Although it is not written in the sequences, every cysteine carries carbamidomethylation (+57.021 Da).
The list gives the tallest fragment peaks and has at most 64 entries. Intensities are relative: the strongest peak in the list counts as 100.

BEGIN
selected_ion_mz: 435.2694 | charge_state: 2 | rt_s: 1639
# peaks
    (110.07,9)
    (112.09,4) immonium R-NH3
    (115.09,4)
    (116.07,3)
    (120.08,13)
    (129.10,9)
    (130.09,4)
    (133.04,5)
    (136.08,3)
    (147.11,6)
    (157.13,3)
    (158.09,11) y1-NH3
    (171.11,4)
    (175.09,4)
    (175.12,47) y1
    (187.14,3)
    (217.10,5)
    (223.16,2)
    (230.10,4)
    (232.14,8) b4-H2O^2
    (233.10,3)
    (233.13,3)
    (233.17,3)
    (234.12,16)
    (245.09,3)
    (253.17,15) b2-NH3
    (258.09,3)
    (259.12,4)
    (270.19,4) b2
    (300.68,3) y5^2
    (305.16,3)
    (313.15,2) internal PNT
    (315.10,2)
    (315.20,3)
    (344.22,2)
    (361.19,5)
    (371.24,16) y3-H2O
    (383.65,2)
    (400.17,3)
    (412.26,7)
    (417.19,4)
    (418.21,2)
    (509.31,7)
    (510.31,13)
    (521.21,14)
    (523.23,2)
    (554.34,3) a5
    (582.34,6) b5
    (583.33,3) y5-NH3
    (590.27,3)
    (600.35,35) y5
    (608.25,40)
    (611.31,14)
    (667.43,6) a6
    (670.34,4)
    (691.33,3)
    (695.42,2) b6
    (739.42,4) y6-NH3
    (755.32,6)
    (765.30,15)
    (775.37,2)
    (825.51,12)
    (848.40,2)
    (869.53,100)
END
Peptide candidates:
1. IRPNTIR | 80%
2. another sequence or form | 20%
Observed mass: 868.524 Da
Apparently also in the isolation window: NFSCEGR, 2+, precursor 435.18. Ions: y3 361.19, y4 521.21, y5 608.25, y6 755.32

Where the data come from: Experimental condition: organism: Cuerna striata; material: spermatostyles (pooled from several males); extract: SDS-PAGE gel slice, in-gel tryptic digest; fraction: gel slice 2. Protein cleavage by trypsin. Spectra were acquired on Orbitrap Fusion Lumos.